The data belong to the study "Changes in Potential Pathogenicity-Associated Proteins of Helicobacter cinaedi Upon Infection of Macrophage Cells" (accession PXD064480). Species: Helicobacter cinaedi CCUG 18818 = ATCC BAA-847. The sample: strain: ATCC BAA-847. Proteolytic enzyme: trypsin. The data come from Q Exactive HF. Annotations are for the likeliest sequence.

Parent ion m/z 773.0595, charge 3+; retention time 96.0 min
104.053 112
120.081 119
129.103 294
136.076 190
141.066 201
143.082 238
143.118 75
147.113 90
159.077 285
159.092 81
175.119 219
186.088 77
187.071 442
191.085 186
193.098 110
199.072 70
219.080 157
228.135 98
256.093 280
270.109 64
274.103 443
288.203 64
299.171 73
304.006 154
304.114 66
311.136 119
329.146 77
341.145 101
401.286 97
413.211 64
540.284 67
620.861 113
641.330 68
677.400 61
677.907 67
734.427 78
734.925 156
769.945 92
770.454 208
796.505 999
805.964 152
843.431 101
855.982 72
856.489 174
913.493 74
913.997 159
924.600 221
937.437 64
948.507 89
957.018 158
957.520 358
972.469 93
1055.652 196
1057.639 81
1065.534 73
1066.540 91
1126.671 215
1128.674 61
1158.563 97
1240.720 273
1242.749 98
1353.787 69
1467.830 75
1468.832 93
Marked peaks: y1 175.119; y2 288.203; y3 401.286; y7 796.505; y8 924.600; y9 1055.652; y10 1126.671; y11 1240.720; y11++ 620.861; y12 1353.787; y12++ 677.400; y13 1467.830; y13++ 734.427; y14++ 769.945; y16++ 855.982; y17++ 913.493; y18++ 957.018; b2 187.071; b3 274.103; y18-NH3++ 948.507; b3-H2O 256.093; a2 159.077; AA internal 143.082; AN internal 186.088; SM-CO internal 191.085; SM internal 219.080; NL internal 228.135; ANL internal 299.171; SDT internal 304.114; ANLN internal 413.211; imm M 104.053; y12++ isotope 677.907; y17++ isotope 913.997; y18++ isotope 957.520; y13 isotope 1468.832
Sequence: GESMSDTAANLNAMKPNAIIIR
Posterior probability: 99%
Elemental formula: C96H165N29O33S2
Calculated monoisotopic mass: 2316.1566 Da
Precursor error: +0.0 ppm
Explained intensity: 66%
Bond coverage: 16 of 21
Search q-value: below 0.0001
Source protein: Aspartate carbamoyltransferase (pyrB, A0AAI8QHR6)
Neutral mass: 2316.157 Da
Residues the ladder does not order: G1-E2, T7-A8, P16-I19